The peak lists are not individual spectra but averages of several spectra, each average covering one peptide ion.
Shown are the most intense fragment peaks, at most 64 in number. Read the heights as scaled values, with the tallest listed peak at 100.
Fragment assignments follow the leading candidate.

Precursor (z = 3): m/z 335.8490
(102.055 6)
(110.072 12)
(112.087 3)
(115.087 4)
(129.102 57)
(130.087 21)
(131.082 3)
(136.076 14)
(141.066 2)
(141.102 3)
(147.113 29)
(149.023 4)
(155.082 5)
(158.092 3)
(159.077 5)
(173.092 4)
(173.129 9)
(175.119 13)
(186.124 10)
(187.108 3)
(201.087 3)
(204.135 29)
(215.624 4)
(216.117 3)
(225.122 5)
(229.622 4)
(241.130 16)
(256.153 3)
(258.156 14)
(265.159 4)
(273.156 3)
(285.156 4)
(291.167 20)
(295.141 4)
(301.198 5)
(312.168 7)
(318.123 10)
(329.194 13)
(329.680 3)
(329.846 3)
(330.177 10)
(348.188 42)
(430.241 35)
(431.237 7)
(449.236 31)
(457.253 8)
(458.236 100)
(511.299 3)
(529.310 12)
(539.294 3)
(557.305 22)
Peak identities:
m/z 102.055: imm. E
m/z 112.087: imm. R-NH3
m/z 129.102: y1-H2O
m/z 130.087: y1-NH3
m/z 131.082: int TG-CO
m/z 141.066: int TG-H2O
m/z 147.113: y1
m/z 159.077: int TG
m/z 173.092: int AE-CO
m/z 186.124: y2-H2O
m/z 187.108: y2-NH3
m/z 201.087: int AE
m/z 204.135: y2
m/z 216.117: y5-H2O 2+
m/z 225.122: y5 2+
m/z 229.622: b4 2+
m/z 241.130: b2-NH3
m/z 258.156: b2
m/z 273.156: y3-H2O
m/z 291.167: y3
m/z 301.198: a3
m/z 312.168: b3-NH3
m/z 329.194: b3
m/z 329.680: b6 2+
m/z 329.846: precursor-H2O 3+
m/z 330.177: precursor-NH3 3+
m/z 348.188: y4
m/z 430.241: a4
m/z 431.237: a4 M+1
m/z 449.236: y5
m/z 458.236: b4
m/z 529.310: a5
m/z 539.294: b5-H2O
m/z 557.305: b5
ID: TRAEVTGSGK
How sure: 0.99
Mods: none
Formula: C40H72N14O16
Intensity explained: 83%
Backbone bonds with an ion: 8 of 9
Protein match: Large ribosomal subunit protein uL4 (rplD, P60723)
Protein positions: 48-57
Organism: Escherichia coli

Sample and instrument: Species of origin: Escherichia coli. Ion dissociation was performed by HCD.